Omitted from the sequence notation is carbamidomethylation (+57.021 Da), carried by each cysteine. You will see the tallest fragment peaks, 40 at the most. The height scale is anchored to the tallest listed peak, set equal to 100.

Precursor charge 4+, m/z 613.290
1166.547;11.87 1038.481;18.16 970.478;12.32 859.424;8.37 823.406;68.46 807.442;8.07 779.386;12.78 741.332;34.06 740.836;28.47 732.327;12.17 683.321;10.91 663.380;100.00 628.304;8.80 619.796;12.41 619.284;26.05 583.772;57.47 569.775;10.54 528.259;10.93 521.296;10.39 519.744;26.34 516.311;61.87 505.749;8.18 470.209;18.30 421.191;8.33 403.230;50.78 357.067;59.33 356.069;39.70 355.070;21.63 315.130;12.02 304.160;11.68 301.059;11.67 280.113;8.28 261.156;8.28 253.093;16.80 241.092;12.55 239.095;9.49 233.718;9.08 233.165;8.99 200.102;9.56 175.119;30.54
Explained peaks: 175.119: y1+, 200.102: QA internal, 233.165: FL-CO internal, 253.093: b2+, 261.156: FL internal, 304.160: y2+, 315.130: AQD internal, 403.230: y3+, 421.191: CFL internal, 470.209: b7++, 516.311: y4+, 519.744: b8++, 583.772: b9++, 619.284: b10++, 619.796: b10++ isotope, 663.380: y5+, 683.321: b11++, 732.327: b12-NH3++, 740.836: b12++, 741.332: b12++ isotope, 779.386: b6+, 823.406: y6+, 970.478: y7+, 1038.481: b8+, 1166.547: b9+
Candidates:
  DHLYHLCVQAQDFCFLVER - 99%
PTMs: only the fixed ones; Intensity explained: 74%; Backbone bonds with an ion: 14 of 18; From protein: Golgi-specific brefeldin A-resistance guanine nucleotide exchange factor 1 (GBF1, Q92538); Position in protein: 1181-1199; Species: Homo sapiens; Residues the ladder does not order: D1-H2, L3-L6

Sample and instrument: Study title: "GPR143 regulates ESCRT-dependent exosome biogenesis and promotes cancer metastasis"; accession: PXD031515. The biological source of the sample is Homo sapiens. Which instrument? Q Exactive.